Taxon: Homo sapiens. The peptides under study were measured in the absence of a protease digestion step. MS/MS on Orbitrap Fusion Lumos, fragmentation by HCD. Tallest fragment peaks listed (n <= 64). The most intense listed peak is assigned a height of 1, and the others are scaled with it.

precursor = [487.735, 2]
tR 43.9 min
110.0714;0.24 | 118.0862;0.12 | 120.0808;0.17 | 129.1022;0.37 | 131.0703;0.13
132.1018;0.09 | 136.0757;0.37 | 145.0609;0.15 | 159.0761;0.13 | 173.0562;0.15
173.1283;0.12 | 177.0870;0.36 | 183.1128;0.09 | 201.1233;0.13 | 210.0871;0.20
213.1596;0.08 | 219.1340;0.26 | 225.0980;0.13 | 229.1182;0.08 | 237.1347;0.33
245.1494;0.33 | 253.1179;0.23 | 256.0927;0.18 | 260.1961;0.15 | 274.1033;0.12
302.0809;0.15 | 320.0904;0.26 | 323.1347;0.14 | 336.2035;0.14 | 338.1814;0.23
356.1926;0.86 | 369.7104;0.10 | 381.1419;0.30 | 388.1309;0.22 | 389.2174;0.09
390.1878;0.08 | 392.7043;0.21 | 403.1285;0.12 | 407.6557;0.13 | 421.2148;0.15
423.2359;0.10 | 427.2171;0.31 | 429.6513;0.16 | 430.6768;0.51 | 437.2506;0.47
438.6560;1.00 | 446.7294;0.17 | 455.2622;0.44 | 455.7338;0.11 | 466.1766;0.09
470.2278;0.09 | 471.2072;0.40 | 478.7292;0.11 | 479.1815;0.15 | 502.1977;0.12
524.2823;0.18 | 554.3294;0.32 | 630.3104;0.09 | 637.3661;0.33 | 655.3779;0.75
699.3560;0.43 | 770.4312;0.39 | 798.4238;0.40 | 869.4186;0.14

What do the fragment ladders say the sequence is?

Converting the precursor at m/z 487.735 (2+) to neutral mass gives 973.455 Da.

y ladder, read from the C-terminal end, beginning with water plus a proton (19.018):
y1 132.1018: +113.0840 = L/I
y2 219.1340: +87.0322 = S
y3 356.1926: +137.0586 = H
y4 455.2622: +99.0696 = V
y5 554.3294: +99.0672 = V
y6 655.3779: +101.0485 = T
MH+ exceeds the last y ion by 319.08, corresponding to a gap, not read here

Starting from a proton (1.007), the b series reads from the N-terminus:
b2 173.0562: +172.0489 = possibly D + G
b3 320.0904: +147.0342 = M(+15.99)

From these steps alone: <172.0489>M(+15.99)TVVHSL. L stands for leucine or isoleucine, which have the same mass.

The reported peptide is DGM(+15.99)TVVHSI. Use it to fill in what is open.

172.0489 = DG (calculated 172.048)
Calculated mass 973.454 Da; observed 973.455 Da.

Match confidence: confident, 99%
Annotation: 356.1926 -> y3, 655.3779 -> y6, 437.2506 -> y4-H2O, 455.2622 -> y4, 637.3661 -> y6-H2O, 554.3294 -> y5, 219.1340 -> y2, 320.0904 -> b3, 110.0714 -> immonium H, 338.1814 -> y3-H2O, 392.7043 -> y7-H2O++, 256.0927 -> b3-CH4SO, 421.2148 -> y8-H2O++, 173.0562 -> b2, 145.0609 -> a2, 302.0809 -> b3-H2O, 336.2035 -> internal-VVH, 201.1233 -> y2-H2O, 403.1285 -> b4-H2O, 502.1977 -> b5-H2O, 478.7292 -> p-H2O++, 455.7338 -> p-CH4SO++, 423.2359 -> internal-VVHS, 132.1018 -> y1